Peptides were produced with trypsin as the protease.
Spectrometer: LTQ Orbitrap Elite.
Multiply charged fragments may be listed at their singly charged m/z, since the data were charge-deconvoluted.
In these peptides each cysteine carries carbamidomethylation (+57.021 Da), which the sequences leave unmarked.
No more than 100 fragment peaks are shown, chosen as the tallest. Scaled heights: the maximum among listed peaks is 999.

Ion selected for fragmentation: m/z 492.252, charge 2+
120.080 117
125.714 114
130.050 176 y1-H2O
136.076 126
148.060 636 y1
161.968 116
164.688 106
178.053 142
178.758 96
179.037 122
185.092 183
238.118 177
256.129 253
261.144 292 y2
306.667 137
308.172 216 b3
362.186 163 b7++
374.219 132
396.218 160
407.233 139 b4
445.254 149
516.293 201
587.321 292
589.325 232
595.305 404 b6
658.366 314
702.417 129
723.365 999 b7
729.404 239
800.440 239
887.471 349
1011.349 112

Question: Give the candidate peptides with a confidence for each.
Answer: IGHVGMQIE
Probability correct: 0.99

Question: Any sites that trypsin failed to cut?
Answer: None.

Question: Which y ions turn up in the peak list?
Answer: y1 and y2.

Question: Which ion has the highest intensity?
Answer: The peak at m/z 723.365 is assigned to b7, which represents the first 7 residues (IGHVGMQ), charge 1+.